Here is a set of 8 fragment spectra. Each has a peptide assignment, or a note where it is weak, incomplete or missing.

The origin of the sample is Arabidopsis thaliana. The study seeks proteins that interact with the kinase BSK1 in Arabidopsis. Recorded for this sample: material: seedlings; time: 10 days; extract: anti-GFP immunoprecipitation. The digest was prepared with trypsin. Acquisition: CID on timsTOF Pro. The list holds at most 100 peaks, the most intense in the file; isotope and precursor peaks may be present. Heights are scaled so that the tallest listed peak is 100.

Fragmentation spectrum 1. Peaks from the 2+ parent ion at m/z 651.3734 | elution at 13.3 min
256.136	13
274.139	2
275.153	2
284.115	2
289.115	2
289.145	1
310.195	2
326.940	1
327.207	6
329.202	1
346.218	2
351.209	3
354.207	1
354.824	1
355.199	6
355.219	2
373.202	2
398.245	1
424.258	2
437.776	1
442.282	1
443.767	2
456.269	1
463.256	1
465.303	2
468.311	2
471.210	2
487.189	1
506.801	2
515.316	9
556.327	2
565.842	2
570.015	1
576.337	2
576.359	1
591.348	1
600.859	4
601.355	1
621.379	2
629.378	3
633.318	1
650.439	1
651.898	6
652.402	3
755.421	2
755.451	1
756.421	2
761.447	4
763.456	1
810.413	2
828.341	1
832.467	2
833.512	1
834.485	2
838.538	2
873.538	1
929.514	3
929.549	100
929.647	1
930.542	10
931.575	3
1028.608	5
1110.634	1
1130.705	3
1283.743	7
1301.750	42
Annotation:
929.549 → y7+
355.199 → b4-H2O+
1028.608 → y8+
761.447 → y5+
600.859 → y10++
556.327 → y9-H2O++
755.421 → internal-PAK[Carbamidomethyl]LC[Carbamidomethyl]K
274.139 → b3+
576.337 → y4+
832.467 → y6+
373.202 → b4+
756.421 → internal-PAK[Carbamidomethyl]LC[Carbamidomethyl]K isotope
601.355 → y10++ isotope
Matches:
1. TATVPAK[Carbamidomethyl]LC[Carbamidomethyl]KR [moderate, 70%]
2. TATVPAKLC[Carbamidomethyl]K[Carbamidomethyl]R [very weak, 5%]

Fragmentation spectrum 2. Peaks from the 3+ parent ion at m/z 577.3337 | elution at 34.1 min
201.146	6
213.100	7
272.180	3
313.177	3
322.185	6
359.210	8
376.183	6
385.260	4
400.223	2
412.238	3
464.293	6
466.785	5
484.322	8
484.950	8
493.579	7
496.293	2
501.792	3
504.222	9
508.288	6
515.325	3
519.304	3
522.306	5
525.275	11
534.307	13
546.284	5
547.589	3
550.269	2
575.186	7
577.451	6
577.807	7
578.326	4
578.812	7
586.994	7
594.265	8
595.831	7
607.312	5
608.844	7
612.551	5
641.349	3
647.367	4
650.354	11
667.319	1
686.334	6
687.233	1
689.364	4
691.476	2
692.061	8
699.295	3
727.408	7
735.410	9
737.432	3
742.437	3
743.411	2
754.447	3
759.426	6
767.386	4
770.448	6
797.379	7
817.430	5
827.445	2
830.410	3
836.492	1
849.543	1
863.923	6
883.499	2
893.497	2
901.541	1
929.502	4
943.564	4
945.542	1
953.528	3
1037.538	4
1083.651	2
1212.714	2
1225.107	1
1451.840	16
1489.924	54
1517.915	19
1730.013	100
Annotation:
1517.915 → b14+
1451.840 → y14-H2O+
735.410 → y14++
608.844 → y12++
213.100 → y2+
508.288 → y5+
647.367 → y6-NH3+
953.528 → b9+
400.223 → b7++
496.293 → b4-H2O+
Matches:
1. IFPRPTSGPLRPVVHG [weak, 50%]

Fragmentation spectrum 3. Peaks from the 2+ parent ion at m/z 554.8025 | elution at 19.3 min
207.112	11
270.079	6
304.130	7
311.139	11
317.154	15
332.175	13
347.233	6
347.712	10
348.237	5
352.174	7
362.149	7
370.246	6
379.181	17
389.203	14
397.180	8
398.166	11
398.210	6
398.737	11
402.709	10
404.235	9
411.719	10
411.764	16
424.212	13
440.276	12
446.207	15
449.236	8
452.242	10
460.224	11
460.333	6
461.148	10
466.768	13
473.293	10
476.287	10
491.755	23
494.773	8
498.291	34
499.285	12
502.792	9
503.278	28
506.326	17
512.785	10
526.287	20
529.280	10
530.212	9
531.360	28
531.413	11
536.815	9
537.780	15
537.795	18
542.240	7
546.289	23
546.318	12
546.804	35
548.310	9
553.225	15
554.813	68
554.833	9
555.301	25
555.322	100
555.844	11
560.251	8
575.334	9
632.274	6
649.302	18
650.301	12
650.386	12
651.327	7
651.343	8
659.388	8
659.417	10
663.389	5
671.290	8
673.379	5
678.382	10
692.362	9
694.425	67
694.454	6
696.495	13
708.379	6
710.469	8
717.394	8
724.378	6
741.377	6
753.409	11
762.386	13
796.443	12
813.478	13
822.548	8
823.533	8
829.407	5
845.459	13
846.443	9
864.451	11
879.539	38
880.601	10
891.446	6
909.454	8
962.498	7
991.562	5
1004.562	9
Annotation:
554.813 → p++
694.425 → y6+
879.539 → y8+
531.360 → y5+
546.289 → p-NH3++
649.302 → b6+
411.764 → y7++
762.386 → b7+
650.301 → b6+ isotope
440.276 → y8++
398.166 → b4-NH3+
347.712 → y6++
397.180 → b4-H2O+
560.251 → b5-H2O+
962.498 → b9+
632.274 → b6-NH3+
347.233 → y3+
270.079 → b3-NH3+
Matches:
1. NN[Deamidated]GKYAITVK [strong, 90%]
2. N[Deamidated]NGKYAITVK [very weak, 5%]

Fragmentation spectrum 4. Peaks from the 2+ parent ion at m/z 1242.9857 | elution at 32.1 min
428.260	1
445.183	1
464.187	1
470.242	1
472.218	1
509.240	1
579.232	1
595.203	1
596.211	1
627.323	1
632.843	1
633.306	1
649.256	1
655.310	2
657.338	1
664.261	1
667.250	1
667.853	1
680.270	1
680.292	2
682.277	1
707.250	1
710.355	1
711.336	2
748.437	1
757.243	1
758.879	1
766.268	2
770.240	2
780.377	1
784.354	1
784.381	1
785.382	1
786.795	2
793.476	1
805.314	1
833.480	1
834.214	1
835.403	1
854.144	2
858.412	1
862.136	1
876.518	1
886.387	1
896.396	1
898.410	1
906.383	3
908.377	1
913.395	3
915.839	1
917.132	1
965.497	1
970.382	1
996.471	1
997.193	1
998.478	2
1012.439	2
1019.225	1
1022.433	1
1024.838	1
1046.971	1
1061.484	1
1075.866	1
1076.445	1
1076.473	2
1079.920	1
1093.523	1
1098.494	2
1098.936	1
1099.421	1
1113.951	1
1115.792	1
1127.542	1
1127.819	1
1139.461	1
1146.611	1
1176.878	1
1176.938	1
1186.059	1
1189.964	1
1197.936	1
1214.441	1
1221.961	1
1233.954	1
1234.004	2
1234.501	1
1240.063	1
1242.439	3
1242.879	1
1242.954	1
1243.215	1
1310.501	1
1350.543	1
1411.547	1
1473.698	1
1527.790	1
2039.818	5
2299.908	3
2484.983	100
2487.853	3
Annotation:
2484.983 → p+
906.383 → y7+
2299.908 → y19+
913.395 → b9+
655.310 → b7+
786.795 → y12++
1234.004 → p-H2O++
579.232 → y4+
1350.543 → b12+
1076.445 → b10+
915.839 → y14++
784.354 → b8+
680.270 → y5+
1234.501 → p-H2O++ isotope
464.187 → y3+
Matches:
1. [Carbamidomethyl]-AGGSDPLEEYC[Carbamidomethyl]NDNPETDEC[Carbamidomethyl]R [very weak, 25%]
2. AGGSD[Carbamidomethyl]PLEEYC[Carbamidomethyl]NDNPETDEC[Carbamidomethyl]R [very weak, 5%]

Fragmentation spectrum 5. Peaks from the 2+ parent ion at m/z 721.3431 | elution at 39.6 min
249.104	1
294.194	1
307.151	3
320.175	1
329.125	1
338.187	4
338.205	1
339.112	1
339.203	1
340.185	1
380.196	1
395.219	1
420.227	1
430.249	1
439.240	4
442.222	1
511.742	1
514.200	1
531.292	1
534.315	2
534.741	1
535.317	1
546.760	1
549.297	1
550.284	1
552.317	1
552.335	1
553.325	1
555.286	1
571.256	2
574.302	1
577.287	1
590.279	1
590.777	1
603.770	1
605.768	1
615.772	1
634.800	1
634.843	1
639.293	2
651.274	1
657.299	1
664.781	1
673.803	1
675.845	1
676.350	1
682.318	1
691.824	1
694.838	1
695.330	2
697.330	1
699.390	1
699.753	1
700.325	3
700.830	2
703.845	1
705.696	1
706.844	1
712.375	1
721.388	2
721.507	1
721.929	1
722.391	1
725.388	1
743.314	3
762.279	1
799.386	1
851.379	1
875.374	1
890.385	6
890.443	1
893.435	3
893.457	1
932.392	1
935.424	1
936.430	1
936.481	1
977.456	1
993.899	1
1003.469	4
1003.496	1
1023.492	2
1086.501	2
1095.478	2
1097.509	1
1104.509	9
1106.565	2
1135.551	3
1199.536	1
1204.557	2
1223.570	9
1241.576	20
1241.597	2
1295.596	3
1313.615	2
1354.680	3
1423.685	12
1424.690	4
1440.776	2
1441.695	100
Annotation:
1441.695 → p+
1241.576 → y10+
1223.570 → y10-H2O+
1104.509 → y9+
890.385 → y7+
338.187 → b3+
439.240 → b4+
1003.469 → y8+
1354.680 → y11+
1295.596 → b11+
743.314 → y6+
307.151 → y2+
1135.551 → b10+
571.256 → y4+
1086.501 → y9-H2O+
639.293 → b11-H2O++
534.315 → b5-H2O+
535.317 → b5-H2O+ isotope
699.390 → b6+
511.742 → b9++
320.175 → b3-H2O+
552.317 → b5+
420.227 → y3+
Matches:
1. SLHTLFGDELC[Carbamidomethyl]K + a sodium ion in place of a proton (+21.982 Da) (site open) [strong, 90%]

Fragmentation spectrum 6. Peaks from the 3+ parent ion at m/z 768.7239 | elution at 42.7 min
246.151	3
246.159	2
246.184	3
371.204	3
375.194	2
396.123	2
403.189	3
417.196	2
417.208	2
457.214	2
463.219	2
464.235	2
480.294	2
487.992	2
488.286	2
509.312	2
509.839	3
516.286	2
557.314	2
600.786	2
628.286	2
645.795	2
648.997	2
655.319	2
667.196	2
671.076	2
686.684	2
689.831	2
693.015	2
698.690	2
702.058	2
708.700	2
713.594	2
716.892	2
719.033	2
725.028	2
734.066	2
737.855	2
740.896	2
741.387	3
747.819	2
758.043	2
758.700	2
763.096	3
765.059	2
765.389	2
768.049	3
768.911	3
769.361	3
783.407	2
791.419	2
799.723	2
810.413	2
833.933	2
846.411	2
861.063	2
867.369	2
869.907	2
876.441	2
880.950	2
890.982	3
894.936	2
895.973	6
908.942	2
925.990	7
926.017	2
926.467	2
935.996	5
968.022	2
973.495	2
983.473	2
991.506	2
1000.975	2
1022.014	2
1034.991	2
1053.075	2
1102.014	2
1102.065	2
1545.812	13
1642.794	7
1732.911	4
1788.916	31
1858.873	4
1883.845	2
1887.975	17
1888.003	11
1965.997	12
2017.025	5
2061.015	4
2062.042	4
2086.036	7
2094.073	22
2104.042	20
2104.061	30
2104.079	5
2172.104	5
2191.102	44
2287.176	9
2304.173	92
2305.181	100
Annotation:
2305.181 → p+ isotope
2304.173 → p+
2191.102 → y18+
1788.916 → y14+
2104.042 → y17+
1887.975 → y15+
1545.812 → y12+
2086.036 → y17-H2O+
2017.025 → y16+
935.996 → y15-NH3++
403.189 → internal-SSEV
246.184 → y2+
417.196 → b4+
894.936 → y14++
480.294 → y8++
908.942 → b15++
Matches:
1. LSSEVGWNH[Carbamidomethyl]YDTIKELEVK [very weak, 25%]
2. LSSEVGWNHYD[Carbamidomethyl]TIKELEVK [very weak, 5%]

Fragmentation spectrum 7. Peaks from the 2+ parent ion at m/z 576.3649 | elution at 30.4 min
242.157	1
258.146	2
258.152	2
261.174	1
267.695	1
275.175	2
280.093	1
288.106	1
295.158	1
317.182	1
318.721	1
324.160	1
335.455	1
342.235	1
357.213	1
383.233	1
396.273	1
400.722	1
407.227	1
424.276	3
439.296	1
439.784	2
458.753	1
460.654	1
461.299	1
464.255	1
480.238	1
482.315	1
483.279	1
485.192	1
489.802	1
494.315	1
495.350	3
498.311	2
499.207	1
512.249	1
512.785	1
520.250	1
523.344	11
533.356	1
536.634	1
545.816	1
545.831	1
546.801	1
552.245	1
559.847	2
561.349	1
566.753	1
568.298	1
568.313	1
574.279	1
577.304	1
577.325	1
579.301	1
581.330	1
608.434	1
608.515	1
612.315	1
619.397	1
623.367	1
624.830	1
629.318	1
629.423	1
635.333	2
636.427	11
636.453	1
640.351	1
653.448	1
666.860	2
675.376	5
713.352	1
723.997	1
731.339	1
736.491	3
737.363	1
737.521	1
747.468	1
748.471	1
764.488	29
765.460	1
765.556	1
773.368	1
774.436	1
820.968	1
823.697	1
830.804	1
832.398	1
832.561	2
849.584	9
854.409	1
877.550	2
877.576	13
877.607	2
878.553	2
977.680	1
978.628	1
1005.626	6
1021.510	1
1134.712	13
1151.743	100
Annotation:
1151.743 → p+
764.488 → b6+
877.576 → b7+
636.427 → b5+
523.344 → b4+
849.584 → a7+
1005.626 → b8+
495.350 → a4+
736.491 → a6+
424.276 → b3+
258.146 → y2-NH3+
275.175 → y2+
498.311 → y4-H2O+
494.315 → b8-H2O++
439.296 → b7++
461.299 → y8-NH3++
608.434 → a5+
318.721 → b5++
396.273 → a3+
747.468 → b6-NH3+
619.397 → b5-NH3+
Matches:
1. [Carbamidomethyl]-RPLVLQLQK [weak, 45%]

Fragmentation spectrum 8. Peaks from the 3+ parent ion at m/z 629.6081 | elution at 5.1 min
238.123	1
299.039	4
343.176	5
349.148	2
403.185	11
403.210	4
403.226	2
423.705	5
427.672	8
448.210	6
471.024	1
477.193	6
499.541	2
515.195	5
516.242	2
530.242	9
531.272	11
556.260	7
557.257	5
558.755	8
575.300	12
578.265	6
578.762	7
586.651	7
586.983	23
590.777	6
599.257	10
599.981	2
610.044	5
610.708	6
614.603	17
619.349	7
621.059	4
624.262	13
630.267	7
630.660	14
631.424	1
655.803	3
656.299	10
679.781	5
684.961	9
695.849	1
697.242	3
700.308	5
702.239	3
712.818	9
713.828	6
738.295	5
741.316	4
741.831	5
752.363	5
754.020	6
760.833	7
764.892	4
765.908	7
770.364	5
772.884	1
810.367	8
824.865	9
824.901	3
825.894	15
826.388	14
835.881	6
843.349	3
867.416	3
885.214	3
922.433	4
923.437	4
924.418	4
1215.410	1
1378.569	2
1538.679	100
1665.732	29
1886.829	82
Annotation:
1538.679 → y19+
1886.829 → p+
531.272 → y6+
530.242 → y12++
712.818 → y17++
558.755 → y13++
578.762 → y14-NH3++
922.433 → y11+
403.210 → y5+
923.437 → y11+ isotope
741.316 → y18++
655.803 → y15++
349.148 → b2+
Matches:
1. [Carbamidomethyl]-YQGGGGHGGHGGGGYQGGGGR [very weak, 35%]